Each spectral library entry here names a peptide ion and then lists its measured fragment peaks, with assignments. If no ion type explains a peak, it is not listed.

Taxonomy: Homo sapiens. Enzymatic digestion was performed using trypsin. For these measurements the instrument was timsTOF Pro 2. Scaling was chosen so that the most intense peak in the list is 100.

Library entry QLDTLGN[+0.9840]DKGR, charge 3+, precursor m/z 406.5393
229.118	3	LD internal
343.208	2	y3-NH3
360.233	14	y3
380.700	5	y7++
440.222	25	b4-H2O
458.235	7	y4-NH3
475.261	21	y4
480.232	5	y9-NH3++
488.746	11	y9++
572.288	4	y5-H2O
590.279	14	y5
629.294	20	y6-H2O
630.279	6	y6-NH3
647.307	100	y6
742.381	4	y7-H2O
760.398	36	y7
843.444	11	y8-H2O
861.428	6	y8
976.466	6	y9
Chance of being right: 0.99